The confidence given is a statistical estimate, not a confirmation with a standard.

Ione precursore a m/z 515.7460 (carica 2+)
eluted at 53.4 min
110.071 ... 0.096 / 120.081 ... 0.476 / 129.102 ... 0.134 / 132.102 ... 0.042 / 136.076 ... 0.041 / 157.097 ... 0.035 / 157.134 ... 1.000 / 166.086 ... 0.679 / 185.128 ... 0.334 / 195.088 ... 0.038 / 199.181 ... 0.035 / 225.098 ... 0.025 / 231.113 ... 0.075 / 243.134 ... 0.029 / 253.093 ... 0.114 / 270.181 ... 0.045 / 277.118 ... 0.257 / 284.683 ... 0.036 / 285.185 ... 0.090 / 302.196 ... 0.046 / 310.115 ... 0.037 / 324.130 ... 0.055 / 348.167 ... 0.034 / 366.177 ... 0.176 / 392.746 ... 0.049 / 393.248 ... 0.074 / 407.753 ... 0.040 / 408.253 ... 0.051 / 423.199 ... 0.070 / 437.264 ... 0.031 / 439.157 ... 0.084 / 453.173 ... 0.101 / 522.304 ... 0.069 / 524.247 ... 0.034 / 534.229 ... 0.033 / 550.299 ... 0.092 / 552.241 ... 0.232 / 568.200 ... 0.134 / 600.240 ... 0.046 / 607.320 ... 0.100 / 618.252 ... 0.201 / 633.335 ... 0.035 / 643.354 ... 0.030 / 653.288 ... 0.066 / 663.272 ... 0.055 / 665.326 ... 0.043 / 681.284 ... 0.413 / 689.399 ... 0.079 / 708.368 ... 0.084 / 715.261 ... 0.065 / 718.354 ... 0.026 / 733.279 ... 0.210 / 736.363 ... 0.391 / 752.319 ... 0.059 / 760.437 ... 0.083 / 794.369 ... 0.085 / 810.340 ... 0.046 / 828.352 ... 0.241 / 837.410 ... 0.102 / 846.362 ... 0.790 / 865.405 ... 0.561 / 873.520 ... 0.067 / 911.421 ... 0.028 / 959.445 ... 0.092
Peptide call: ALIDHGEEF
How sure: confident
Modified residues: none | Formula: C46H67N11O16 | Monoisotopic mass: 1029.4767 Da | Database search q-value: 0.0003 | From protein: Cytochrome P450 2C18 (CYP2C18, P33260) | Location: 86-94 | Neutral mass: 1029.477 Da
Fragment annotation:
- imm H, 110.071
- imm F, 120.081
- a(2), 157.134
- y(1), 166.086
- b(2), 185.128
- int(HG), 195.088
- int(DH-CO), 225.098
- int(DH), 253.093
- y(2)-H2O, 277.118
- int(DHG), 310.115
- int(HGE), 324.130
- int(IDH), 366.177
- int(IDHG), 423.199
- int(DHGE), 439.157
- int(HGEE), 453.173
- a(5), 522.304
- b(5), 550.299
- y(5)-H2O, 600.240
- b(6), 607.320
- y(5), 618.252
- a(7), 708.368
- y(6)-H2O, 715.261
- b(7)-H2O, 718.354
- y(6), 733.279
- b(7), 736.363
- y(7)-H2O, 828.352
- a(8), 837.410
- y(7), 846.362
- b(8), 865.405
- y(8), 959.445

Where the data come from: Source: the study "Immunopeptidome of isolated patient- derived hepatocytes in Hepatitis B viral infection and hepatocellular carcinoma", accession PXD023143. The sample under study is from Homo sapiens. Sample details: extract: HLA-I bound peptides (immunoprecipitation). Undigested sample; no protease applied. Peptides were fragmented with HCD and the spectra were recorded on Orbitrap Fusion Lumos.